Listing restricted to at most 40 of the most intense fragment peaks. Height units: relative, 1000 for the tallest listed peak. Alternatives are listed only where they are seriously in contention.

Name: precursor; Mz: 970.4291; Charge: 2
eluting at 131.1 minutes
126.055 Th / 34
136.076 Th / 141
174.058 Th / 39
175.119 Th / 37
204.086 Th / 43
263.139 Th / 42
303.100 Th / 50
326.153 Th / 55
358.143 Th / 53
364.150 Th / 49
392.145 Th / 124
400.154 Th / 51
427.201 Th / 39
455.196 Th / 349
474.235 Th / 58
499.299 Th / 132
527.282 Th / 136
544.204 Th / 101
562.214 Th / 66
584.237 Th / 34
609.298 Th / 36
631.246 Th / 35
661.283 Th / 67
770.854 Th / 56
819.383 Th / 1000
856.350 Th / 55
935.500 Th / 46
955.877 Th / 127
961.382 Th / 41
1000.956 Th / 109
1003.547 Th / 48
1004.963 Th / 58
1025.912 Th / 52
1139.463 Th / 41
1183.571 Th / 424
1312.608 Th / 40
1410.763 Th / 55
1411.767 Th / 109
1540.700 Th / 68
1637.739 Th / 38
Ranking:
1) [Acetyl]-MEPPMEPSGGEQEPGAVR (very likely, 90%)
Calculated monoisotopic mass: 1938.8452 Da
Precursor mass error: -0.8 ppm
Explained intensity: 57%
Source protein: F-box/LRR-repeat protein 15 (FBXL15, Q9H469)
Residues: 1-18
Neutral mass: 1938.844 Da
Order not fixed by the main ion series: P4-M5, P7-E13, P14-V17
Explained peaks: 819.38 -> y16(2+), 1183.57 -> y12, 455.20 -> int. EPPM, 499.30 -> y5, 1540.70 -> y15, 770.85 -> y15(2+), 326.15 -> int. PPM, 358.14 -> int. PME, 400.15 -> b3, 303.10 -> b2, 1312.61 -> y13, 174.06 -> b1, 175.12 -> y1

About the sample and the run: This one is from Homo sapiens. Sample details: material: cells; strain: 143B.TK- and its rho0 derivative (mixed); method: SILAC labelling, Q Exactive; silac mix: rho0 cells versus parental 143B.TK- cells. Cleavage enzyme: trypsin. Fragmentation technique: HCD.